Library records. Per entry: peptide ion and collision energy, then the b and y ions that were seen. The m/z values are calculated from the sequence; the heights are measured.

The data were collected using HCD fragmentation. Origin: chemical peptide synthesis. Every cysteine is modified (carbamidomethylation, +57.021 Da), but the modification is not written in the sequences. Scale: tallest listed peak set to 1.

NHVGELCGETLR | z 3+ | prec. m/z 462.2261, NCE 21
175.119 0.040 <y1>
195.129 0.008 <y3++>
252.109 0.050 <b2>
269.124 0.011 <b5++>
288.161 0.035 <y5++>
288.203 0.036 <y2>
325.666 0.131 <b6++>
351.178 0.060 <b3>
368.176 0.314 <y6++>
389.251 0.200 <y3>
405.682 0.095 <b7++>
408.199 0.022 <b4>
424.718 0.060 <y7++>
434.193 0.008 <b8++>
498.714 0.012 <b9++>
518.293 0.120 <y4>
537.242 0.444 <b5>
549.238 0.010 <b10++>
567.285 0.005 <y10++>
575.315 1.000 <y5>
650.326 0.534 <b6>
735.345 0.283 <y6>
810.356 0.071 <b7>
848.429 0.008 <y7>
867.378 0.030 <b8>
996.420 0.006 <b9>

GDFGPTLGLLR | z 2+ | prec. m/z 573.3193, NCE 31
173.056 0.078 <b2>
175.119 0.207 <y1>
288.203 0.126 <y2>
320.124 0.176 <b3>
377.146 0.196 <b4>
385.250 0.864 <y7++>
401.287 0.057 <y3>
413.761 0.084 <y8++>
458.309 0.657 <y4>
487.295 0.156 <y9++>
571.393 0.248 <y5>
672.440 0.203 <y6>
769.493 1.000 <y7>
826.515 0.907 <y8>
973.583 0.080 <y9>

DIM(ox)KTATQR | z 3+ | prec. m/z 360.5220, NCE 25
175.119 1.000 <y1>
303.178 0.191 <y2>
404.225 0.271 <y3>
426.224 0.498 <y7++>
475.262 0.166 <y4>
482.766 0.511 <y8++>
576.310 0.292 <y5>

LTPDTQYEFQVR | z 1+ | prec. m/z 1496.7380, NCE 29
175.119 0.147 <y1>
549.314 0.196 <y4>
1070.526 1.000 <y8>
1095.499 0.039 <b9>
1223.558 0.055 <b10>
1282.606 0.079 <y10>
1322.626 0.046 <b11>

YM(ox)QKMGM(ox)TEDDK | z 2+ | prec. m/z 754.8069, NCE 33
147.113 0.363 <y1>
262.140 1.000 <y2>
311.106 0.590 <b2>
377.167 0.391 <y3>
439.165 0.215 <b3>
506.209 0.144 <y4>
535.728 0.040 <y9++>
567.260 0.096 <b4>
599.758 0.136 <y10++>
607.257 0.218 <y5>
624.241 0.036 <b10++>
673.275 0.324 <y11++>
698.300 0.178 <b5>
811.314 0.591 <y7>
902.357 0.032 <b7>
942.354 0.703 <y8>
1070.449 0.407 <y9>
1198.508 0.240 <y10>
1247.474 0.097 <b10>
1362.501 0.035 <b11>

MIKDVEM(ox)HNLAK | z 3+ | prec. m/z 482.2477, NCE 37
147.113 1.000 <y1>
218.150 0.572 <y2>
245.132 0.201 <b2>
291.672 0.106 <y5++>
331.234 0.180 <y3>
365.189 0.166 <y6++>
373.227 0.047 <b3>
429.711 0.066 <y7++>
445.277 0.354 <y4>
479.245 0.119 <y8++>
488.254 0.158 <b4>
500.733 0.065 <b8++>
536.758 0.163 <y9++>
557.755 0.158 <b9++>
582.336 0.372 <y5>
587.322 0.042 <b5>
600.806 0.282 <y10++>
657.348 0.066 <y11++>
716.365 0.045 <b6>
729.371 0.145 <y6>
858.414 0.103 <y7>
863.400 0.071 <b7>
957.482 0.079 <y8>
1072.509 0.184 <y9>

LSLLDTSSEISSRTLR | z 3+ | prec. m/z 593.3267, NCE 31
175.119 0.035 <y1>
201.123 0.141 <b2>
314.207 0.051 <b3>
389.251 0.006 <y3>
416.754 0.033 <y7++>
427.292 0.006 <b4>
481.275 0.007 <y8++>
524.791 0.041 <y9++>
568.307 0.088 <y10++>
618.831 0.448 <y11++>
676.344 1.000 <y12++>
732.886 0.861 <y13++>
789.428 0.485 <y14++>
832.944 0.501 <y15++>